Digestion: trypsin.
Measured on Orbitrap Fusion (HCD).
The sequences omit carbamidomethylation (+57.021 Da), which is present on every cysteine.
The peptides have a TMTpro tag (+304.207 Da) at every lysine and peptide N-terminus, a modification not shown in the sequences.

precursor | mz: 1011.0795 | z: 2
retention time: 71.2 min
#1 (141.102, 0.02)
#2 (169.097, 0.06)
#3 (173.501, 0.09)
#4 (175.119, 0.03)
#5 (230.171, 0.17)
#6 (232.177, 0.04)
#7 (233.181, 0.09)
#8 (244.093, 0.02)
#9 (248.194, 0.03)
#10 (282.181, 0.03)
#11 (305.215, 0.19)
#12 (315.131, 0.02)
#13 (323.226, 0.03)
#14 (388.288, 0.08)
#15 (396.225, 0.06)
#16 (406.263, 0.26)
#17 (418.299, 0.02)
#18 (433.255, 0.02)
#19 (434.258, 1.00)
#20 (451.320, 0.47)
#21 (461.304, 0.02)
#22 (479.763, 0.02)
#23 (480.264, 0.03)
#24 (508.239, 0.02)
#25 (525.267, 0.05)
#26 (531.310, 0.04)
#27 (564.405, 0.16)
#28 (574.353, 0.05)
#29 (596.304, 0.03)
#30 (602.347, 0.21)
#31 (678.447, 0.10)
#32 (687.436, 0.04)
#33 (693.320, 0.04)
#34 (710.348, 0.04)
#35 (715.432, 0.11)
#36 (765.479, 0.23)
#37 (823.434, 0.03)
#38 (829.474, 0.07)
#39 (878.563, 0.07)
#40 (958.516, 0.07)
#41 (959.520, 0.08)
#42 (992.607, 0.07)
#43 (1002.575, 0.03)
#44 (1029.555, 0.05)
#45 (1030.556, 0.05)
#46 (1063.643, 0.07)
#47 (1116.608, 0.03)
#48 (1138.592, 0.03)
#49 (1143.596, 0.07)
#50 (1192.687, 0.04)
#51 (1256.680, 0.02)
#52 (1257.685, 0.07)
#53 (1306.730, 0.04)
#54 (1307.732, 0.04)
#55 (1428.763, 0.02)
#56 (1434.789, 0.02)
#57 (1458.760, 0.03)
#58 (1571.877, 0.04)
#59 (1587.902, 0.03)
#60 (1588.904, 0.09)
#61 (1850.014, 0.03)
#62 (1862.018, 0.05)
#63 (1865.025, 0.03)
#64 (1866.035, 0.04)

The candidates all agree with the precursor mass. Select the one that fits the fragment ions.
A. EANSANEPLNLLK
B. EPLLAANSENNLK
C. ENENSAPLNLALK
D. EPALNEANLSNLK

D (EPALNEANLSNLK).

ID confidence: 0.99
Ions assigned: 451.320: y1, 564.405: y2, 678.447: y3, 765.479: y4, 878.563: y5, 992.607: y6, 1063.643: y7, 1192.687: y8, 1306.730: y9, 1587.902: y12, 434.258: b1, 531.310: b2, 602.347: b3, 715.432: b4, 829.474: b5, 958.516: b6, 1029.555: b7, 1143.596: b8, 1256.680: b9, 406.263: a1, 574.353: a3, 687.436: a4, 1002.575: precursor-NH3(2+), 141.102: int. PA-CO, 169.097: int. PA, 244.093: int. NE, 282.181: int. PAL, 315.131: int. NEA, 396.225: int. PALN, 525.267: int. PALNE, 596.304: int. PALNEA, 305.215: tag ion, 959.520: b6 M+1, 1030.556: b7 M+1, 1307.732: y9 M+1